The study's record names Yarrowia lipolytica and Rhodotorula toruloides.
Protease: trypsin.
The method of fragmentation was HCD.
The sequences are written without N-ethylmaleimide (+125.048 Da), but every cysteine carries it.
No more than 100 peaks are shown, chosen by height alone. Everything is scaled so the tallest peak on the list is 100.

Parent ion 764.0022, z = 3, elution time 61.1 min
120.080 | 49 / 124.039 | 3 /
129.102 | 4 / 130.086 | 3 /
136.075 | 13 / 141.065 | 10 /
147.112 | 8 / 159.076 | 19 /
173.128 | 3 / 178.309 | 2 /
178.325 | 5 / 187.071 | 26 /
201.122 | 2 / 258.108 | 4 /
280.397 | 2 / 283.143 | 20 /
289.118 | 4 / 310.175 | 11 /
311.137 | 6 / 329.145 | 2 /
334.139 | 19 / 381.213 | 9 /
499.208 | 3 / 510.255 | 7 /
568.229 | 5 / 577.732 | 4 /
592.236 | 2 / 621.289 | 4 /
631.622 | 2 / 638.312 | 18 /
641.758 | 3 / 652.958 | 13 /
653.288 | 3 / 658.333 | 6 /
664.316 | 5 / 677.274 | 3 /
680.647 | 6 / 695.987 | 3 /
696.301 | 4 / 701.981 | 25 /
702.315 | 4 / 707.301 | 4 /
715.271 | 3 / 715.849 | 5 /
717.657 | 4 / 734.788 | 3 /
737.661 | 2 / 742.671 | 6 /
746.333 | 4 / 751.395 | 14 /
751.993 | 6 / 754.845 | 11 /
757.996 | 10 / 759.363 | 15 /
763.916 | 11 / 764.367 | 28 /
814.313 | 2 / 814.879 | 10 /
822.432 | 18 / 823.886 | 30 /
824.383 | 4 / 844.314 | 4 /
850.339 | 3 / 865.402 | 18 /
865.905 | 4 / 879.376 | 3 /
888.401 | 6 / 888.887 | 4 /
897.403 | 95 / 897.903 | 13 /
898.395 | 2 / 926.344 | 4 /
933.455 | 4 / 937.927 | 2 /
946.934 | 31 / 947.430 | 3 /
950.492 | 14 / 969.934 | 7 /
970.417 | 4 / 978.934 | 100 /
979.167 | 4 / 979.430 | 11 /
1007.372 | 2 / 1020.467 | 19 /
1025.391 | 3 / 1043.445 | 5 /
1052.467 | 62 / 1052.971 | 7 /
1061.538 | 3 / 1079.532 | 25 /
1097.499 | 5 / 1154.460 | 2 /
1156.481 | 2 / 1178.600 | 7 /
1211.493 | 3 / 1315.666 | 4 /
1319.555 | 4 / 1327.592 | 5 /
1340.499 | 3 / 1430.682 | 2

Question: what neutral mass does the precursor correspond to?
Multiplying (m/z − 1.00728) by 3 gives a neutral mass of 2288.985 Da.

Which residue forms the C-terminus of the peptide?
Lysine, i.e. K.

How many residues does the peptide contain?
Its length is 19 residues.

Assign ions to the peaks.
978.93 → y16²⁺
897.40 → y15²⁺
1052.47 → y17²⁺
120.08 → imm(F)
946.93 → y16-CH4SO²⁺
823.89 → y14²⁺
187.07 → b2
701.98 → y17³⁺
1079.53 → y9
283.14 → internal FY-CO
334.14 → b3
1020.47 → y17-CH4SO²⁺
159.08 → a2
638.31 → y5
822.43 → y7
865.40 → y15-CH4SO²⁺
759.36 → y13²⁺
950.49 → y8
751.40 → y6
136.08 → imm(Y)
897.90 → y15²⁺ 13C
652.96 → y16³⁺
310.18 → y2
979.43 → y16²⁺ 13C
814.88 → y14-H2O²⁺
758.00 → parent-H2O³⁺
381.21 → y3
147.11 → y1
510.26 → y4
969.93 → y16-H2O²⁺
1178.60 → y10
1052.97 → y17²⁺ 13C
888.40 → y15-H2O²⁺
658.33 → y11²⁺
311.14 → internal FY
742.67 → parent-CH4SO³⁺
715.85 → y12²⁺
865.91 → y15-CH4SO²⁺ 13C
702.32 → y17³⁺ 13C
888.89 → y15-NH3²⁺
1315.67 → y11
970.42 → y16-NH3²⁺
258.11 → internal EQ
621.29 → y5-NH3
824.38 → y14²⁺ 13C
129.10 → y1-H2O
734.79 → b12²⁺
1340.50 → b11
130.09 → y1-NH3
653.29 → y16³⁺ 13C
947.43 → y16-CH4SO²⁺ 13C
329.15 → internal EQA
1430.68 → y12

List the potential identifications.
GEFYM[Oxidation]ESDHVEQAIQEAYK
Estimated confidence: very strong